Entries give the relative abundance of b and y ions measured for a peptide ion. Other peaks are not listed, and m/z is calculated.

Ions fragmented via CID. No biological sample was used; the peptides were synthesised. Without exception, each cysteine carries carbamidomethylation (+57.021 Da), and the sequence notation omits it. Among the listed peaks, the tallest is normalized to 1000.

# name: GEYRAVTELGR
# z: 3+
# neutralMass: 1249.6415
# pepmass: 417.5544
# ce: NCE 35
# Mass	Relative	assignment
173.116	31	y3++
175.119	21	y1+
187.071	198	b2+
232.140	323	y2+
237.637	31	y4++
288.161	594	y5++
289.140	52	b5++
337.695	94	y6++
338.674	990	b6++
345.224	396	y3+
350.135	62	b3+
373.214	73	y7++
389.198	417	b7++
451.264	73	y8++
453.719	219	b8++
474.267	375	y4+
506.236	115	b4+
510.261	406	b9++
532.796	1000	y9++
538.772	31	b10++
575.315	969	y5+
577.273	115	b5+
597.317	42	y10++
674.383	21	y6+
676.341	323	b6+
777.389	42	b7+
906.432	42	b8+

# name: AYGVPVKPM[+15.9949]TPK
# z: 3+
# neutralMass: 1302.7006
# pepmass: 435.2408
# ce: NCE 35
# Mass	Relative	assignment
235.108	80	b2+
292.129	20	b3+
391.198	70	b4+
457.262	330	y8++
506.797	20	y9++
535.307	1000	y10++
616.839	80	y11++

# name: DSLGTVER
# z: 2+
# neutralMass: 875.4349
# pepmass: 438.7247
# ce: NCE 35
# Mass	Relative	assignment
175.119	129	y1+
203.066	161	b2+
304.162	97	y2+
316.150	161	b3+
337.695	258	y6++
373.172	129	b4+
403.230	226	y3+
474.219	97	b5+
504.278	194	y4+
561.299	1000	y5+
573.288	32	b6+
674.383	355	y6+

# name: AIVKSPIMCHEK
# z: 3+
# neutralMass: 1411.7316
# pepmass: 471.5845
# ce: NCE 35
# Mass	Relative	assignment
185.128	80	b2+
276.155	20	y2+
284.197	10	b3+
287.126	10	y4++
298.692	50	b6++
352.646	60	y5++
412.292	20	b4+
413.214	30	y3+
457.715	20	y7++
499.324	20	b5+
501.231	60	y8++
565.278	150	y9++
569.299	30	b10++
573.245	110	y4+
596.377	80	b6+
614.812	1000	y10++
633.820	50	b11++
671.354	40	y11++
704.285	210	y5+
709.461	80	b7+
914.422	30	y7+
1001.454	50	y8+

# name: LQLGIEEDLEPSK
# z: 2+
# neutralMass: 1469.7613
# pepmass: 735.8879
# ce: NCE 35
# Mass	Relative	assignment
242.150	235	b2+
331.198	471	y3+
355.234	118	b3+
460.240	177	y4+
525.340	177	b5+
558.775	118	y10++
573.324	118	y5+
615.317	235	y11++
654.382	118	b6+
679.346	118	y12++
688.351	118	y6+
817.394	177	y7+
898.452	118	b8+
946.436	824	y8+
1011.536	118	b9+
1059.520	118	y9+
1116.542	765	y10+
1140.578	529	b10+
1229.626	1000	y11+

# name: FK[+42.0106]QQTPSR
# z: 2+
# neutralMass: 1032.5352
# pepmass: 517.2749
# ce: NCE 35
# Mass	Relative	assignment
175.119	10	y1+
262.151	20	y2+
318.181	530	b2+
358.688	30	y6++
359.204	510	y3+
443.741	120	y7++
446.240	150	b3+
460.251	240	y4+
574.298	90	b4+
588.310	260	y5+
675.346	200	b5+
716.369	1000	y6+
859.431	20	b7+

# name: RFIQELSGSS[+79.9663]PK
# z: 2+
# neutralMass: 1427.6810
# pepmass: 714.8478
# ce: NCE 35
# Mass	Relative	assignment
244.166	620	y2+
304.177	40	b2+
394.227	10	b6++
411.164	110	y3+
417.261	180	b3+
437.743	40	b7++
466.253	60	b8++
498.196	80	y4+
506.721	20	y9++
545.319	260	b4+
555.217	270	y5+
563.263	70	y10++
593.269	80	b10++
636.797	80	y11++
641.795	260	b11++
642.249	630	y6+
674.362	1000	b5+
755.333	250	y7+
787.446	490	b6+
874.478	330	b7+
884.376	70	y8+
931.500	430	b8+
1018.532	170	b9+
1125.519	50	y10+
1185.530	90	b10+
1272.587	70	y11+
1282.583	60	b11+

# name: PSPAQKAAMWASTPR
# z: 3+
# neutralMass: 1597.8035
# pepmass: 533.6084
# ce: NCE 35
# Mass	Relative	assignment
185.092	60	b2+
272.172	20	y2+
353.182	10	b4+
359.188	20	y6++
373.219	30	y3+
424.708	30	y7++
441.729	20	b9++
460.251	110	y4+
481.241	40	b5+
495.745	30	y9++
559.792	10	y10++
570.287	40	b11++
609.336	70	b6+
623.822	20	y11++
659.340	60	y12++
664.327	20	b13++
680.373	10	b7+
707.867	1000	y13++
717.368	110	y6+
751.410	120	b8+
848.408	20	y7+
882.450	20	b9+
919.445	20	y8+
990.483	10	y9+

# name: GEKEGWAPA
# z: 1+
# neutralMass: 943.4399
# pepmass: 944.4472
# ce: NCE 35
# Mass	Relative	assignment
444.224	70	y4+
501.246	50	y5+
630.288	30	y6+
687.310	250	b6+
758.347	1000	b7+
855.400	30	b8+

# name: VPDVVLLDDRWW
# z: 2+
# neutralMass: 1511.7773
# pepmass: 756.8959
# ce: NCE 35
# Mass	Relative	assignment
312.155	270	b3+
391.176	60	y2+
411.224	340	b4+
510.292	210	b5+
547.278	140	y3+
551.788	20	y8++
561.811	80	b10++
601.322	90	y9++
623.376	270	b6+
654.851	280	b11++
662.305	400	y4+
707.362	440	y11++
736.460	220	b7+
777.331	750	y5+
851.487	170	b8+
890.416	820	y6+
966.514	80	b9+
1003.500	1000	y7+
1102.568	590	y8+
1122.615	250	b10+
1201.636	90	y9+
1308.695	220	b11+
1316.663	100	y10+
1413.716	20	y11+

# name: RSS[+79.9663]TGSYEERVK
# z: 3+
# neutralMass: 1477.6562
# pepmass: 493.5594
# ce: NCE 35
# Mass	Relative	assignment
147.113	30	y1+
201.645	40	y3++
244.140	80	b2+
246.181	40	y2+
256.597	20	b4++
266.166	50	y4++
328.624	20	b6++
330.687	90	y5++
402.282	160	y3+
411.139	70	b3+
412.219	220	y6++
455.735	190	y7++
474.677	350	b8++
484.246	1000	y8++
512.186	10	b4+
531.325	180	y4+
534.770	100	y9++
539.198	10	b9++
569.208	110	b5+
617.248	190	b10++
618.269	140	y10++
656.240	80	b6+
660.367	230	y5+
661.785	70	y11++
666.783	200	b11++
819.303	30	b7+
823.431	50	y6+

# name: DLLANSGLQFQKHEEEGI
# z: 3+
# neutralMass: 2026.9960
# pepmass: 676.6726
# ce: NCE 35
# Mass	Relative	assignment
229.118	70	b2+
342.202	70	b3+
413.239	30	b4+
614.314	20	b6+
622.799	10	y10++
658.354	20	b12++
707.852	40	y12++
751.368	90	y13++
808.389	240	y14++
843.908	1000	y15++
900.450	500	y16++
920.447	30	b16++
948.958	30	b17++